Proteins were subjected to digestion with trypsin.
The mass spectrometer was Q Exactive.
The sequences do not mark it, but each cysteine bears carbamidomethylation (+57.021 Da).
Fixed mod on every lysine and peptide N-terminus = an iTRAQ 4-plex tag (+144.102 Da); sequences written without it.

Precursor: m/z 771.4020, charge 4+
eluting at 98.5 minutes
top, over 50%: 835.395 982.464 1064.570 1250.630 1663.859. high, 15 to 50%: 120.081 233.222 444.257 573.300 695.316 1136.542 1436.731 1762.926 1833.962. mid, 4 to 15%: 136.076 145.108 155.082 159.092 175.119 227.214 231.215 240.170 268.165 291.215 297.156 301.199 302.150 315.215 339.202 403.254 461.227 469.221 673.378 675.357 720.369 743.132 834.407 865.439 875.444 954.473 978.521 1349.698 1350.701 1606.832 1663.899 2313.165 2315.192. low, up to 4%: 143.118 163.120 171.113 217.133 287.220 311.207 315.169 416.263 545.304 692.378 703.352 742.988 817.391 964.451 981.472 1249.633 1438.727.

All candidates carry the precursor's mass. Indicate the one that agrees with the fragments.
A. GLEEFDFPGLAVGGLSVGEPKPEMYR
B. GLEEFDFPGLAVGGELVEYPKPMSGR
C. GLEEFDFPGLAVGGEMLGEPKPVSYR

The answer is A, GLEEFDFPGLAVGGLSVGEPKPEMYR.

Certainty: 0.99
Labelled peaks:
| m/z | ion |
|---|---|
| 175.119 | y1 |
| 469.221 | y3 |
| 695.316 | y5 |
| 1064.570 | y7 |
| 1250.630 | y9 |
| 1349.698 | y10 |
| 675.357 | y10++ |
| 1436.731 | y11 |
| 1606.832 | y13 |
| 1663.859 | y14 |
| 1762.926 | y15 |
| 1833.962 | y16 |
| 315.215 | b2 |
| 444.257 | b3 |
| 573.300 | b4 |
| 720.369 | b5 |
| 835.395 | b6 |
| 982.464 | b7 |
| 1136.542 | b9 |
| 1249.633 | b10 |
| 817.391 | b6-H2O |
| 964.451 | b7-H2O |
| 287.220 | a2 |
| 416.263 | a3 |
| 545.304 | a4 |
| 692.378 | a5 |
| 954.473 | a7 |
| 143.118 | internal GL-CO |
| 155.082 | internal PG |
| 171.113 | internal GL |
| 268.165 | internal PGL |
| 302.150 | internal FPG |
| 315.169 | internal GGLS |
| 339.202 | internal PGLA |
| 120.081 | imm F |
| 136.076 | imm Y |
| 145.108 | whole tag |
| 1350.701 | y10 M+1 |